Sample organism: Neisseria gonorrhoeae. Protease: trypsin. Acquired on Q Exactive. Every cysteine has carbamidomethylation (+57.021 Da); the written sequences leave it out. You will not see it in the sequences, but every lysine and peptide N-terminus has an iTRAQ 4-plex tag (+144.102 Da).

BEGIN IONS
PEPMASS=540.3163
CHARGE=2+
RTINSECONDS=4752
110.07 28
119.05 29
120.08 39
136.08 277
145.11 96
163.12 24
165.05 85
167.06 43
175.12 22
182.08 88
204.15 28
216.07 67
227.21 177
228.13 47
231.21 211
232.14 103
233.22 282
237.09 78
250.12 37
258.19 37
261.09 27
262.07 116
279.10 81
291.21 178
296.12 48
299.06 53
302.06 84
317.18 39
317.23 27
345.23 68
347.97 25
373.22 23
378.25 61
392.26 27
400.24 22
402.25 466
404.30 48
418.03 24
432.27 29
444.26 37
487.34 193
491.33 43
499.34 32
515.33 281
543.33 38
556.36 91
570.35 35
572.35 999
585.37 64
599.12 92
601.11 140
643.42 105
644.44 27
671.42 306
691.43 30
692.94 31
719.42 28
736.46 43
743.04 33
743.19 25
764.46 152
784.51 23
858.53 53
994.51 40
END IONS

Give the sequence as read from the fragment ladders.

The precursor appears at m/z 540.3163 with charge 2+; its neutral mass is 1078.618 Da.

b series from the N-terminal end, starting value H+ (1.007):
b1 232.14: +231.13 = S with the terminal +144.10
b2 345.23: +113.09 = L/I
b3 402.25: +57.02 = G
b4 515.33: +113.08 = L/I
b5 572.35: +57.02 = G
b6 671.42: +99.07 = V
b7 784.51: +113.09 = L/I
What remains between the final b ion and the whole peptide (MH+, less water)? 277.10 = a gap that could be N + Y

That gives SLGLGVL<gap 277.10>; these steps do not settle the rest. Read L as L or I.

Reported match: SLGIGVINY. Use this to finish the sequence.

Gap 277.10 -> NY (277.106)
Calculated mass 1078.614 Da; observed 1078.618 Da.

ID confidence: secure, 99%
Fragment annotation: [(136.08, "imm(Y)"), (145.11, "whole tag"), (182.08, "y1"), (204.15, "a1"), (228.13, "int. IN"), (232.14, "b1"), (279.10, "y2-NH3"), (296.12, "y2"), (317.23, "a2"), (345.23, "b2"), (402.25, "b3"), (487.34, "a4"), (515.33, "b4"), (572.35, "b5"), (643.42, "a6"), (671.42, "b6"), (784.51, "b7")]